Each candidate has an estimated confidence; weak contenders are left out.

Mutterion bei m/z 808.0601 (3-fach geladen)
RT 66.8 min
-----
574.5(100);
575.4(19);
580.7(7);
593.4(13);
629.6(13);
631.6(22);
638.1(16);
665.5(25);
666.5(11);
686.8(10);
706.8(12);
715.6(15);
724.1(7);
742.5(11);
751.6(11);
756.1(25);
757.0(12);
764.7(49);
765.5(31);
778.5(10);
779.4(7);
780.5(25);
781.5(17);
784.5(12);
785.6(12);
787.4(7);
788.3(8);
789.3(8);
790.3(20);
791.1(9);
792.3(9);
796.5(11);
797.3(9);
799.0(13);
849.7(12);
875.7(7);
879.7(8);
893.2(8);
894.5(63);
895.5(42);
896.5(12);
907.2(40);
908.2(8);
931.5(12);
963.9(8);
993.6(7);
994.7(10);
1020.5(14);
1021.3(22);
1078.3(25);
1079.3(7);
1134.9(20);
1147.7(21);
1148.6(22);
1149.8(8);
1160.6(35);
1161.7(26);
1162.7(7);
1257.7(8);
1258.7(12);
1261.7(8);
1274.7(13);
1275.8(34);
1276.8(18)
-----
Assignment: unassigned
Neutral mass: 2421.158 Da

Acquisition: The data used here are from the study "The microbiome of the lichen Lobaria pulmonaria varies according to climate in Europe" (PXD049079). Cleaned lichen thalli (300 mg) were shock-frozen and proteins extracted. Proteins were separated by SDS-PAGE, and 15 bands were excised and trypsin-digested. Peptides were analysed by LC-MS/MS on an LTQ Orbitrap Elite in technical triplicate. Experimental condition: organism: Lobaria pulmonaria; material: lichen thallus; extract: SDS-PAGE gel band tryptic digest. Digest: trypsin. Peptides were fragmented with CID and the spectra were recorded on LTQ Orbitrap Elite. Fragment masses are of low resolution, good to about 0.5 m/z.